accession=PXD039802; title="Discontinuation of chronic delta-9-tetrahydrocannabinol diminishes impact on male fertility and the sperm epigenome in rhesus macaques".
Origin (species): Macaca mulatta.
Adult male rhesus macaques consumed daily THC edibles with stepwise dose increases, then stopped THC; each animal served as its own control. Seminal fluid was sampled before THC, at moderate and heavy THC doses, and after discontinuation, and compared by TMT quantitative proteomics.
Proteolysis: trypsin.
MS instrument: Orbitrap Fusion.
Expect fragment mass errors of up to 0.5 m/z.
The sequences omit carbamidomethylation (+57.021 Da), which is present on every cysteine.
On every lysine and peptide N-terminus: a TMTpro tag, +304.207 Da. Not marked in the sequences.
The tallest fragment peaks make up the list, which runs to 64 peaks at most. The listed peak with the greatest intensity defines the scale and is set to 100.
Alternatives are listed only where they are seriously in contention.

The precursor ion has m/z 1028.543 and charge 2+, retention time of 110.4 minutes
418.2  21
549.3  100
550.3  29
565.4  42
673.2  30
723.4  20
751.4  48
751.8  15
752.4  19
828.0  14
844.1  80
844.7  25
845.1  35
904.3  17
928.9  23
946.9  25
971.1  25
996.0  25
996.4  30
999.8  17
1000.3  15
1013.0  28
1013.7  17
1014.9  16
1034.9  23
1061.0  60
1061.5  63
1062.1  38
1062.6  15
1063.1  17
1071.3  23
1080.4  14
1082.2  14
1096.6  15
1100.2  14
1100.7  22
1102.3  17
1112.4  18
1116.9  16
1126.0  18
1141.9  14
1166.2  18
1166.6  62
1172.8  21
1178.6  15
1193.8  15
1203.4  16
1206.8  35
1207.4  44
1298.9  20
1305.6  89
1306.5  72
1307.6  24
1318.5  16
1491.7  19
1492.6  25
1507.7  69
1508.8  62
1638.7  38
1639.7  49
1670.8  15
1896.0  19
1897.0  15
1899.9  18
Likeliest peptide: IFWPCGLTIDYPNR
Match confidence: 0.90
PTMs: only the fixed ones
Formula: C90[13C]7H143N21[15N]2O24S
Theoretical neutral mass: 2055.0573 Da
Observed mass: 2055.071 Da
Ions assigned: y4 (549.3), y11 (1305.6), y11 isotope (1306.5), b10 (1507.7), b10 isotope (1508.8), b3 (751.4), b2 (565.4), y13 (1638.7), y4 isotope (550.3), b1 (418.2), a3 (723.4), y12 (1491.7), b7 (1178.6), b11 (1670.8)